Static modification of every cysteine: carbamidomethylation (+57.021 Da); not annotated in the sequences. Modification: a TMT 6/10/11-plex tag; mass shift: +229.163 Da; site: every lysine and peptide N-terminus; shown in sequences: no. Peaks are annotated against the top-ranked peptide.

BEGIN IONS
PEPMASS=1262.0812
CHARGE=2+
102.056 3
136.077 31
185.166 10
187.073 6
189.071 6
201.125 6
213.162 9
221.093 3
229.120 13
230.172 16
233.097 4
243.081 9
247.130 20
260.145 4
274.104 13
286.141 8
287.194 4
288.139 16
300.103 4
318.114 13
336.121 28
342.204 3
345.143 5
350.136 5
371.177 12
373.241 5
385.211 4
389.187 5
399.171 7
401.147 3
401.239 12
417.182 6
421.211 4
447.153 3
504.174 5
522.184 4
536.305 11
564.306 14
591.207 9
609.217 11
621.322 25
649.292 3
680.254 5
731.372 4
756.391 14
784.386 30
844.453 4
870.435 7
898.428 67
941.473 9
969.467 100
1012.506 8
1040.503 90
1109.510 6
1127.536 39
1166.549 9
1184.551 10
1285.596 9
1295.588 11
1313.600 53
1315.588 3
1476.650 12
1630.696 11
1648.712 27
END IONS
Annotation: 247.130 -> y2 | 287.194 -> b1 | 401.239 -> b2 | 564.306 -> b3 | 621.322 -> b4 | 784.386 -> b5 | 898.428 -> b6 | 969.467 -> b7 | 1040.503 -> b8 | 1127.536 -> b9 | 1184.551 -> b10 | 1313.600 -> b11 | 1648.712 -> b14 | 229.120 -> y2-H2O | 385.211 -> y4-H2O | 1166.549 -> b10-H2O | 1295.588 -> b11-H2O | 1630.696 -> b14-H2O | 373.241 -> a2 | 536.305 -> a3 | 756.391 -> a5 | 870.435 -> a6 | 941.473 -> a7 | 1012.506 -> a8 | 185.166 -> LV-CO internal | 187.073 -> GE internal | 189.071 -> MG internal | 213.162 -> LV internal | 221.093 -> YG internal | 274.104 -> SGE internal | 286.141 -> GDL internal | 288.139 -> MGV internal | 300.103 -> EMG-H2O internal | 318.114 -> EMG internal | 336.121 -> YGD internal | 342.204 -> LVE internal | 345.143 -> ASGE internal | 350.136 -> GEY internal | 417.182 -> VEMG internal | 102.056 -> imm. E | 136.077 -> imm. Y | 230.172 -> intact tag
Possible peptides: {"GNYGYNAASGEYGDLVEMGVLD": "99%"}
PTMs: only the fixed ones
Theoretical neutral mass: 2522.1474 Da
Error: +0.2 ppm
Explained intensity: 85%
Backbone bonds with an ion: 13 of 21
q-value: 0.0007
Protein: Chaperonin GroEL (groEL, Q0KDR7)
Position in protein: 474-495
Precursor neutral mass: 2522.148 Da
Residues whose order the peaks leave open: Y12-D14, L15-V20, L21-D22

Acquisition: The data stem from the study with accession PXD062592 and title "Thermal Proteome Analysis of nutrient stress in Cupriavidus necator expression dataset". The sample comes from Cupriavidus necator H16. The sample: strain: H16; material: cells. The protein sample was treated with trypsin for digestion. The spectra were recorded on Q Exactive. Fragments with a clear isotope pattern were recalculated as singly charged ions.